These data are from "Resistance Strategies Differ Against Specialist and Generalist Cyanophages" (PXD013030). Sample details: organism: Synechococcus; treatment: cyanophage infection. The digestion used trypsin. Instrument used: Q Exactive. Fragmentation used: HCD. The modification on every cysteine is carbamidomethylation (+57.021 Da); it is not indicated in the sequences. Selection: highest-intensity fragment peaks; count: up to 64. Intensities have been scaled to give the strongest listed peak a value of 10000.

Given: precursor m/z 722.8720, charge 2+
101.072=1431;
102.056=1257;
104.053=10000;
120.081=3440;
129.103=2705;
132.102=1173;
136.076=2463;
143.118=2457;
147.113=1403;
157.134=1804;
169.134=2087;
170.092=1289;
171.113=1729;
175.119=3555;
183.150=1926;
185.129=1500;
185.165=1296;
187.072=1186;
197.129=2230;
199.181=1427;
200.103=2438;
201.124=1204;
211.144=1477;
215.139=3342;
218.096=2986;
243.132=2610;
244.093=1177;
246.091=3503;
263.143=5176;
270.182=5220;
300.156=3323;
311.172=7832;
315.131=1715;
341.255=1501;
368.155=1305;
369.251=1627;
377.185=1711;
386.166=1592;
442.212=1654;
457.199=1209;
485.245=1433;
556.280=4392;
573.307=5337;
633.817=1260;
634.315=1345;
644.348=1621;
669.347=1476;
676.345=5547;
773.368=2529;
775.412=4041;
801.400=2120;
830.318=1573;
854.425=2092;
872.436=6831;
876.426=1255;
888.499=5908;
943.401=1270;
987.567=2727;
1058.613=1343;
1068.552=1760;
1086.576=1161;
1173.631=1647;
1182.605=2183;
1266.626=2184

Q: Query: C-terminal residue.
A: That is leucine or isoleucine (L/I).

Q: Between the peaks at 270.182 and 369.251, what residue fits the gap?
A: The gap is 99.069, which matches valine (V), residue mass 99.068.

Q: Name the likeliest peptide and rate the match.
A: VGIVSSEEAPVNMI
Reliability: 0.99

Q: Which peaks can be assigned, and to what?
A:
| m/z | ion |
|---|---|
| 132.102 | y1 |
| 263.143 | y2 |
| 377.185 | y3 |
| 573.307 | y5 |
| 644.348 | y6 |
| 270.182 | b3 |
| 369.251 | b4 |
| 801.400 | b8 |
| 872.436 | b9 |
| 1068.552 | b11 |
| 1182.605 | b12 |
| 556.280 | y5-17 |
| 854.425 | b9-18 |
| 129.103 | a2 |
| 341.255 | a4 |
| 311.172 | internal PVN |
| 442.212 | internal PVNM |
| 102.056 | immonium E |
| 104.053 | immonium M |